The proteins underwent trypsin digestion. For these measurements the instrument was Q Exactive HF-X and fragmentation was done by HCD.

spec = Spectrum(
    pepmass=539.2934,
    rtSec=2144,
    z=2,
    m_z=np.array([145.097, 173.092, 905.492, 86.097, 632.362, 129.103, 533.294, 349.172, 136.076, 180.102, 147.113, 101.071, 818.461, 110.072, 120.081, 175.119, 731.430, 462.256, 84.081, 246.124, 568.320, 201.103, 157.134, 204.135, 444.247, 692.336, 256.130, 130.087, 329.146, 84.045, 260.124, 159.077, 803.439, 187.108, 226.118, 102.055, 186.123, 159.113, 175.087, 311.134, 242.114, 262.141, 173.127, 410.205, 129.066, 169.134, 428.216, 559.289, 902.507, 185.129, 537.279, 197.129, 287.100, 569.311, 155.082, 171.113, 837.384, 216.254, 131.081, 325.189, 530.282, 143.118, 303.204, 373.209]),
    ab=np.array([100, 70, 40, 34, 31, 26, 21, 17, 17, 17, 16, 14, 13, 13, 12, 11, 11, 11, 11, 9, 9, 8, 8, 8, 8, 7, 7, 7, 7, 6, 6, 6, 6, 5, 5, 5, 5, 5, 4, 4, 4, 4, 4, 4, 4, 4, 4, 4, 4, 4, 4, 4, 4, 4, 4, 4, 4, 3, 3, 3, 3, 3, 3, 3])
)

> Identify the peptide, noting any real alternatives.
#1 TASSVVALSDK (confident, 99%)

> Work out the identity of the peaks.
a2 145.097, b2 173.092, y9 905.492, immonium L/I 86.097, y6 632.362, y1-H2O 129.103, y5 533.294, y3 349.172, y1 147.113, y8 818.461, y7 731.430, y4 462.256, immonium K-NH3 84.081, internal AL-CO 157.134, y4-H2O 444.247, y1-NH3 130.087, b4-H2O 329.146, b3 260.124, internal AS 159.077, internal SV 187.108, internal SV-CO 159.113, b3-H2O 242.114, y2 262.141, b5-H2O 428.216, internal AL 185.129, b2-H2O 155.082, internal VA 171.113, internal AS-CO 131.081, internal VA-CO 143.118, internal SSVV 373.209